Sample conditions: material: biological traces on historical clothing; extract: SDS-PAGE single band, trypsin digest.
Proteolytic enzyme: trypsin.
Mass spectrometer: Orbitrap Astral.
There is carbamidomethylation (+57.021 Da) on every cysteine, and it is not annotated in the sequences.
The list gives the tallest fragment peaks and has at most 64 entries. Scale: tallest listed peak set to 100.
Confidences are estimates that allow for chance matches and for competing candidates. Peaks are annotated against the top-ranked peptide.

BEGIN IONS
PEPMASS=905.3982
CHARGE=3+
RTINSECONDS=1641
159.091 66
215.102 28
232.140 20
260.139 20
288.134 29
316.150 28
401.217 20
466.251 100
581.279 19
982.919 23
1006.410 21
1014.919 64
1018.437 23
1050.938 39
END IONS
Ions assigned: y2 232.140 | y4 466.251 | y5 581.279 | y17(2+) 1014.919 | b2 215.102 | b3 316.150 | y17-CH4SO(2+) 982.919 | y17-NH3(2+) 1006.410 | internal TW-CO 260.139 | internal TW 288.134 | internal TWL 401.217 | immonium W 159.091
Putative peptide: DVTWLAPDSNEM[Oxidation]SVEQWEDPHGR - 90%
Chemical formula: C116H168N32O42S
Monoisotopic mass: 2713.1715 Da
Share of listed intensity explained: 88%
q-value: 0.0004
Neutral mass: 2713.173 Da
Order not fixed by the main ion series: D1-V2, W4-A6, P7-E18, P20-H21, G22-R23